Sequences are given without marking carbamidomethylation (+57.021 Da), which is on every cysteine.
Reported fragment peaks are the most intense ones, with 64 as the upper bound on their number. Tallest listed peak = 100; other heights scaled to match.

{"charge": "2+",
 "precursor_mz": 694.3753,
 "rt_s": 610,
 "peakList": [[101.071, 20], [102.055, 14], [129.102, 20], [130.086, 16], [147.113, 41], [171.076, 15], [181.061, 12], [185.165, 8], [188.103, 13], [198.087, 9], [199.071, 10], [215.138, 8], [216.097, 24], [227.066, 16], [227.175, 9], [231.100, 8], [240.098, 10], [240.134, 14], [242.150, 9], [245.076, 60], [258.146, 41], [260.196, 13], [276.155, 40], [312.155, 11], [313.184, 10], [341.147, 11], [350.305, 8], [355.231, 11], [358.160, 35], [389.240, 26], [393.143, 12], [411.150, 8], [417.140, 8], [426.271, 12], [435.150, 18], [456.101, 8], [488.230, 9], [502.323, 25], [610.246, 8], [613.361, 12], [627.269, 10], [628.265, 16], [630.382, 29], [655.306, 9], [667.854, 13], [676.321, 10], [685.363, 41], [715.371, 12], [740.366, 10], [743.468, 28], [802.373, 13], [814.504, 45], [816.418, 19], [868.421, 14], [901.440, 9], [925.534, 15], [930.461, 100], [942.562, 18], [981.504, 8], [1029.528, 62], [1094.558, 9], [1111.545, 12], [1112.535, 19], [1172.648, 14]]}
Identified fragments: 147.11 y1 +K, 276.16 y2 +E, 389.24 y3 +L, 502.32 y4 +L, 630.38 y5 +Q, 743.47 y6 +I, 814.50 y7 +A, 942.56 y8 +Q, 1172.65 y10 +TE, 216.10 b2 +QS, 129.10 y1-H2O, 130.09 y1-NH3, 258.15 y2-H2O, 613.36 y5-NH3, 925.53 y8-NH3, 198.09 b2-H2O, 199.07 b2-NH3, 627.27 b6-H2O, 868.42 b8-H2O, 981.50 b9-H2O, 101.07 a1, 188.10 a2, 685.36 prec-H2O(2+), 227.18 int(LL), 231.10 int(TE), 242.15 int(IQ), 313.18 int(QAI), 355.23 int(IQL), 426.27 int(AIQL), 102.06 imm. E
Likeliest peptide: QSTEQAIQLLEK
Estimated confidence: 99%
Next best: -
Chemical formula: C59H102N16O22; Precursor error: +0.4 ppm; Share of listed intensity explained: 50%; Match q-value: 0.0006; Measured neutral mass: 1386.736 Da

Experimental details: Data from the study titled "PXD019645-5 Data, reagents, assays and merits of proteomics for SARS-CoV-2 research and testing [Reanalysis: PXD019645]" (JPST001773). Protein cleavage by trypsin. MS used: Orbitrap Fusion Lumos.